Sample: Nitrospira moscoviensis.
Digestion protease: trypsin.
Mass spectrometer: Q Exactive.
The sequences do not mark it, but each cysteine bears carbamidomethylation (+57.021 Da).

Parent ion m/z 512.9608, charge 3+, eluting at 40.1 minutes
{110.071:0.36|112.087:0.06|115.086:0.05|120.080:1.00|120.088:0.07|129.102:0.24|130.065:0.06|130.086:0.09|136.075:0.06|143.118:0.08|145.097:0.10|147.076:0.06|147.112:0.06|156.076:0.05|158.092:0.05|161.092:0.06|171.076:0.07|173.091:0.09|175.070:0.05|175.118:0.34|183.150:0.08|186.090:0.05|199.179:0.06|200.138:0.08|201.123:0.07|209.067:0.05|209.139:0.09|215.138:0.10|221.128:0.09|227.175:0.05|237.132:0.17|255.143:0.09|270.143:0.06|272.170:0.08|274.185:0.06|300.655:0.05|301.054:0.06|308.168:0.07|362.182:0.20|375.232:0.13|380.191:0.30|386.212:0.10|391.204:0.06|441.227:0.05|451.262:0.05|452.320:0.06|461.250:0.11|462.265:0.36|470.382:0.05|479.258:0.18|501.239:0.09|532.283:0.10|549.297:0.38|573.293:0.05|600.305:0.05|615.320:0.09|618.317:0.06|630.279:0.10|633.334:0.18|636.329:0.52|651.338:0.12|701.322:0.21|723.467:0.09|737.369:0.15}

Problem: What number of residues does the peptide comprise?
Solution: A total of 14 residues.

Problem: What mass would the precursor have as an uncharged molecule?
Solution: 1535.861 Da, found by subtracting 1.00728 from the m/z and multiplying the difference by 3.

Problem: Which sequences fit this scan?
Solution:
#1 TAVKPILLAEDNPR - very strong, 99%

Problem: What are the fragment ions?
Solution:
y1: 175.118
y2: 272.170
y3: 386.212
y4: 501.239
y5: 630.279
y6: 701.322
b2: 173.091
b7: 723.467
y1-NH3: 158.092
y2-NH3: 255.143
a2: 145.097
immonium R-NH3: 112.087

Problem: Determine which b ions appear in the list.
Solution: b2 and b7.

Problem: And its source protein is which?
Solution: Signal transduction response regulator, receiver domain (NITMOv2_0154, A0A0K2G6V8), residues 2 to 15.

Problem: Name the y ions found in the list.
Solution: y1, y2, y3, y4, y5 and y6.